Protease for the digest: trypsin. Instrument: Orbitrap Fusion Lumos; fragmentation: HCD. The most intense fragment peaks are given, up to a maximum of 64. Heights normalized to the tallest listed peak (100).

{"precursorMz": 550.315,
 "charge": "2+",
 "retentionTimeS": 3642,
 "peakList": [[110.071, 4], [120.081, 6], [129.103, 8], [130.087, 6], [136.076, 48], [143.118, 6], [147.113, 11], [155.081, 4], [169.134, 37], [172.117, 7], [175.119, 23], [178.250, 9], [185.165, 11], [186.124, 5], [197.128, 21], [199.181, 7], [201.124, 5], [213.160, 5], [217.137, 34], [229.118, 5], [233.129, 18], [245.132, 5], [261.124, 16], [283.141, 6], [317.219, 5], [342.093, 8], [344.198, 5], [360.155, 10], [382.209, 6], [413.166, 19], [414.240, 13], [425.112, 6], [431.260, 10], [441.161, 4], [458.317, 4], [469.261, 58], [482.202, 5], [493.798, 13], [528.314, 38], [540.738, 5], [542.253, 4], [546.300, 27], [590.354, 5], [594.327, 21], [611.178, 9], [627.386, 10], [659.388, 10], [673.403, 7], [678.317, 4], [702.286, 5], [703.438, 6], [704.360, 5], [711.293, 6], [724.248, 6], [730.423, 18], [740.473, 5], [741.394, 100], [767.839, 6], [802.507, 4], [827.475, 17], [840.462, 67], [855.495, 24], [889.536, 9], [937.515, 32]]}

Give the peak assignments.
147.11 -> y1, 431.26 -> y4, 528.31 -> y5, 627.39 -> y6, 740.47 -> y7, 855.50 -> y8, 245.13 -> b2, 360.16 -> b3, 129.10 -> y1-H2O, 130.09 -> y1-NH3, 414.24 -> y4-NH3, 217.14 -> a2

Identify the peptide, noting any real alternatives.
MIDLVPANVK
Match confidence: very strong, 99%
Likely also present: YPVFYNGIK (2+, m/z 550.79): 261.12 -> b2, 317.22 -> y3, 594.33 -> y5, 741.39 -> y6, 840.46 -> y7, 937.52 -> y8